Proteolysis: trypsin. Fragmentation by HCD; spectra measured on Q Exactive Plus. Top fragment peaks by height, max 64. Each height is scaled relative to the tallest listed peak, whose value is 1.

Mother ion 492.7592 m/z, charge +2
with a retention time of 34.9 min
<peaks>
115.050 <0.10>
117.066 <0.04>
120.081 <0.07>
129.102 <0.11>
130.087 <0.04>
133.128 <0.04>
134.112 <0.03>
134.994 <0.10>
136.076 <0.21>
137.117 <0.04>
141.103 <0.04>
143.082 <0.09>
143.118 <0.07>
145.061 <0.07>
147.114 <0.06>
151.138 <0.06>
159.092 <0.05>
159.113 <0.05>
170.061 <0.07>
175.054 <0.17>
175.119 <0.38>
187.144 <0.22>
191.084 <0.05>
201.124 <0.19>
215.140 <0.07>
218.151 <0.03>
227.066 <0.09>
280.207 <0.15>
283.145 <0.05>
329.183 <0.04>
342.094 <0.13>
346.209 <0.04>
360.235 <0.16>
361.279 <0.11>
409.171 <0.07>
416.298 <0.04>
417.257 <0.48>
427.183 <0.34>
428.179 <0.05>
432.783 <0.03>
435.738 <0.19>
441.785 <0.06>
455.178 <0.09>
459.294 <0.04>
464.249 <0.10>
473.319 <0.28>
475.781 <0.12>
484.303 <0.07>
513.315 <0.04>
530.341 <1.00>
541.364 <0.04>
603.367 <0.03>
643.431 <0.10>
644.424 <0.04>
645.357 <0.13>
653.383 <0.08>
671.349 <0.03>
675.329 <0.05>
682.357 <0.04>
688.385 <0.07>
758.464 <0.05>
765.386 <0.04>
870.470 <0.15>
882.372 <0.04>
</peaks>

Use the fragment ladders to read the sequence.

The 2+ precursor at m/z 492.7592 corresponds to a neutral mass of 983.504 Da.

y-ion series, C-terminus onward, starting at 19.018 (water plus a proton):
y1 175.119: +156.101 = R
y? 417.257: +242.138 = a gap that could be E + L/I, or K + N
y? 530.341: +113.084 = L/I
y? 643.431: +113.090 = L/I
From the final y ion to the full peptide (MH+): 341.08 = a stretch of undetermined residues

From the N-terminus, the b series, with one proton (1.007) as its origin:
b? 227.066: +226.059 = a stretch of undetermined residues
b? 342.094: +115.028 = D
b? 455.178: +113.084 = L/I
Step from the final b ion to the whole peptide (MH+ - H2O): 511.32 = a stretch of undetermined residues

Combined: <gap 226.059>DLL<gap 242.138>R. These steps give only the mass of each gap. Any L could be I.

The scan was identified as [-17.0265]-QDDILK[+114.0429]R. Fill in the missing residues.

- [-17.0265]-QD: calculated 226.059, observed 226.059
- K[+114.0429]: calculated 242.138, observed 242.138
Whole peptide: calculated 983.504 Da, measured 983.504.

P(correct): 99%
Identified fragments: y1 at 175.119, b2 at 227.066, b3 at 342.094, y2 at 417.257, a4 at 427.183, b4 at 455.178, y3-NH3 at 513.315, y3 at 530.341, y4 at 643.431